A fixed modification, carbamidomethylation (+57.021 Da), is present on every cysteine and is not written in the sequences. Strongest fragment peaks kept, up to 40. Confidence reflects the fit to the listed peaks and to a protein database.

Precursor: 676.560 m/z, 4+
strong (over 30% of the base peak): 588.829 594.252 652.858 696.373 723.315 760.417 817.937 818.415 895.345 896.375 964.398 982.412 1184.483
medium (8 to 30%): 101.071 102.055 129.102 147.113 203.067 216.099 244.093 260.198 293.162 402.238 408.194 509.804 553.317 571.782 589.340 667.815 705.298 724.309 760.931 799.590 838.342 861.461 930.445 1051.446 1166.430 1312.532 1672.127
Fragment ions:
y(1) 147.113
y(11)++ 553.317
y(12)++ 588.829
y(13)++ 652.858
y(14)++ 696.373
b(2) 293.162
b(3) 408.194
b(5) 594.252
b(8) 895.345
y(1)-H2O 129.102
b(11)-H2O 1166.430
internal-ASG 216.099
Imm-Q 101.071
Imm-E 102.055
Suggested sequence: [+42.0106]-HLDGEEDGSSDQSQASGTTGGRRVSK, 0.90
PTMs: acetylation on the N-terminus | Elemental formula: C105H171N37O47 | Theoretical neutral mass: 2702.2128 Da | Explained intensity: 44% | Bond coverage: 9 of 25 | Taxon: Homo sapiens | Measured neutral mass: 2702.211 Da

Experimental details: Origin (species): Homo sapiens. Proteins were subjected to digestion with trypsin. Fragmented by HCD.